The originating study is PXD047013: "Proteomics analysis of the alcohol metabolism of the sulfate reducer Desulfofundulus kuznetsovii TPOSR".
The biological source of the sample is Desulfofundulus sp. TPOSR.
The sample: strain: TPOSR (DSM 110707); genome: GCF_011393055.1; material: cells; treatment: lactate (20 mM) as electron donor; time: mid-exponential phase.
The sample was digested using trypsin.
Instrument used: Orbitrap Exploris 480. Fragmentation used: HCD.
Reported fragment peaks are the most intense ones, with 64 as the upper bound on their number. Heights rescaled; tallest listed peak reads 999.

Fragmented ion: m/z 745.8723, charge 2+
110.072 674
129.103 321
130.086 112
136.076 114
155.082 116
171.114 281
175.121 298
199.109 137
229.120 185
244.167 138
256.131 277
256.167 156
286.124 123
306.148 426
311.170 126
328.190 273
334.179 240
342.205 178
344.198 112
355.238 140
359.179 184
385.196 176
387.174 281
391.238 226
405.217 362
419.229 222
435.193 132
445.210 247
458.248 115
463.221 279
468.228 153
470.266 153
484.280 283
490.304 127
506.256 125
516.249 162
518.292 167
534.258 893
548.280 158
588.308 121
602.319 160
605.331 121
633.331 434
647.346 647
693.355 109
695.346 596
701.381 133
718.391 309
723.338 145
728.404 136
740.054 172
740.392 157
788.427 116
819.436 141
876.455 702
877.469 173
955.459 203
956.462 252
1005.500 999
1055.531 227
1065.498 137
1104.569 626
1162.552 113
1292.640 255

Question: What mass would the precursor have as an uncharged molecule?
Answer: 1489.730 Da = 2 × (m/z − 1.00728).

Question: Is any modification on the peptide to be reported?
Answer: No modifications to list.

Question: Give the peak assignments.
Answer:
ion	m/z
a2	171.114
y1	175.121
b2	199.109
b3	256.131
internal PGM	286.124
a4	359.179
b4	387.174
b5-H2O	468.228
y7	647.346
y15(2+)	695.346
y8	718.391
y9	819.436
y10	876.455
y11	1005.500
y12	1104.569
y14	1292.640

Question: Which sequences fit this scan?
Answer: TPGMVEGTAGSAGSLR - 99%

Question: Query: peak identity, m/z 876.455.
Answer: The ion y10 accounts for m/z 876.455: the last 10 residues (GTAGSAGSLR), charge 1+.

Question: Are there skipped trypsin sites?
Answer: Missed sites: 0.

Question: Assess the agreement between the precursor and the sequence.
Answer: Expected m/z 745.8670; deviation +7.1 ppm.